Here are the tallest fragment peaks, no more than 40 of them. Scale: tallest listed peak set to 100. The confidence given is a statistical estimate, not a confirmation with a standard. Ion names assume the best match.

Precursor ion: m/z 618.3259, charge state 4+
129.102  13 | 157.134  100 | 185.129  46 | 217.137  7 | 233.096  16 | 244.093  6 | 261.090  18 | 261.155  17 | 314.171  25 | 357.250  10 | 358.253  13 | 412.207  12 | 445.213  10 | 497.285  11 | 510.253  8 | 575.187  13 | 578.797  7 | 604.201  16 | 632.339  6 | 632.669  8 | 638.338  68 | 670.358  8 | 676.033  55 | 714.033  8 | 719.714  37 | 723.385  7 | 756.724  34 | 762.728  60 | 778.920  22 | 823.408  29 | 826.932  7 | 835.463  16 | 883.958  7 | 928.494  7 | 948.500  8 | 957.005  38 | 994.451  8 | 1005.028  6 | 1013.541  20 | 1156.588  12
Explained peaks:
129.102  y1-H2O
157.134  a2
185.129  b2
233.096  int. EM-CO
244.093  int. GGE
261.090  int. EM
261.155  y2
314.171  b3
412.207  y7++
445.213  b4
497.285  y4
578.797  y10++
638.338  y18+++
676.033  y19+++
719.714  y20+++
762.728  y21+++
778.920  y14++
823.408  y7
835.463  y15++
928.494  y17++
948.500  y18-NH3++
957.005  y18++
1005.028  y19-NH3++
1013.541  y19++
1156.588  y10
Top candidate: AIEMLGGELGSKKPVHPNDHVNK 0.99
Modified residues: none; Formula: C107H176N32O33S; Monoisotopic mass: 2469.2798 Da; Explained intensity: 80%; Bond coverage: 11 of 22; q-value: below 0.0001; Taxon: Mus musculus; Measured neutral mass: 2469.274 Da; Residues the ladder does not order: A1-I2, G7-E8, G10-K13, P14-H16, P17-D19, H20-V21, N22-K23

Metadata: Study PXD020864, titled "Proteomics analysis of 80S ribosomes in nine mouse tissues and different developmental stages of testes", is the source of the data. The sample under study is from Mus musculus. Conditions of this sample: material: kidney; time: adult; extract: 80S ribosome (monosome) proteins. Proteins were proteolysed with trypsin. Spectra were recorded on Orbitrap Fusion Lumos using HCD fragmentation.